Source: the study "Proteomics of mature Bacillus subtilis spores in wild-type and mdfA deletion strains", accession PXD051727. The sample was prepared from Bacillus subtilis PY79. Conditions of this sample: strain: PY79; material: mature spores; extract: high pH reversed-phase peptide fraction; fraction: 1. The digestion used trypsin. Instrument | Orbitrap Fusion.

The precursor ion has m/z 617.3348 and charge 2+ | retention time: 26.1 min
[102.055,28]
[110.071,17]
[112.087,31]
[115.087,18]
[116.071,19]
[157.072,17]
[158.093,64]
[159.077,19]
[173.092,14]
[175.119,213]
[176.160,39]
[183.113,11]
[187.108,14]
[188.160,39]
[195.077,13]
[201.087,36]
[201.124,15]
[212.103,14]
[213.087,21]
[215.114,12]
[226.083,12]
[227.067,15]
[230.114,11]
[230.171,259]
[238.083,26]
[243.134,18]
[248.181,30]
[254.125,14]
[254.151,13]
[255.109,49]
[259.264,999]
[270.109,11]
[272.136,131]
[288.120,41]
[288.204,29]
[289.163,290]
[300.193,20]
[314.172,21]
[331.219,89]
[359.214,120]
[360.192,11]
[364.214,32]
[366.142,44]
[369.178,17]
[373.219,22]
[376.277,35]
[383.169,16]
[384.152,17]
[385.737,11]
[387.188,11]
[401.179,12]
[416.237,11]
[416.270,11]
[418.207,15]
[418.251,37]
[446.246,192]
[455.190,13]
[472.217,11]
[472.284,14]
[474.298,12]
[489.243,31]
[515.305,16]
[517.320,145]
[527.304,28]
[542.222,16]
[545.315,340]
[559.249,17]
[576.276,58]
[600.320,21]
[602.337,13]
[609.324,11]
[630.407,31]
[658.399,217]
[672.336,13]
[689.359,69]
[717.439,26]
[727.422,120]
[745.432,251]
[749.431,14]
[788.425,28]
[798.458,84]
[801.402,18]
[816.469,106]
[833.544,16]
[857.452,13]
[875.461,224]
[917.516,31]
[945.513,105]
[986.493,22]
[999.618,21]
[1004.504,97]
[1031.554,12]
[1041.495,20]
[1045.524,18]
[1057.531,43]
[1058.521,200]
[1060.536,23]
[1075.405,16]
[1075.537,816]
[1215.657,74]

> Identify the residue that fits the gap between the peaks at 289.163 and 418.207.
The interval measures 129.044 and matches glutamate (E), residue mass 129.043.

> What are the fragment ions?
175.119 (y1 +R) | 289.163 (y2 +N) | 418.207 (y3 +E) | 489.243 (y4 +A) | 576.276 (y5 +S) | 689.359 (y6 +I) | 788.425 (y7 +V) | 875.461 (y8 +S) | 359.214 (b1 +[TMT6plex]-E) | 446.246 (b2 +S) | 545.315 (b3 +V) | 658.399 (b4 +I) | 745.432 (b5 +S) | 816.469 (b6 +A) | 945.513 (b7 +E) | 158.093 (y1-NH3) | 272.136 (y2-NH3) | 401.179 (y3-NH3) | 472.217 (y4-NH3) | 559.249 (y5-NH3) | 672.336 (y6-NH3) | 857.452 (y8-H2O) | 527.304 (b3-H2O) | 727.422 (b5-H2O) | 798.458 (b6-H2O) | 331.219 (a1) | 418.251 (a2) | 517.320 (a3) | 630.407 (a4) | 717.439 (a5) | 917.516 (a7) | 159.077 (int(SA)) | 173.092 (int(AE-CO)) | 183.113 (int(IS-H2O)) | 187.108 (int(SV)) | 201.087 (int(AE)) | 201.124 (int(IS)) | 270.109 (int(SAE-H2O)) | 288.120 (int(SAE)) | 300.193 (int(SVI)) | 102.055 (E immonium) | 112.087 (R-NH3 immonium) | 230.171 (whole tag)

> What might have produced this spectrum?
[TMT6plex]-ESVISAENR 0.99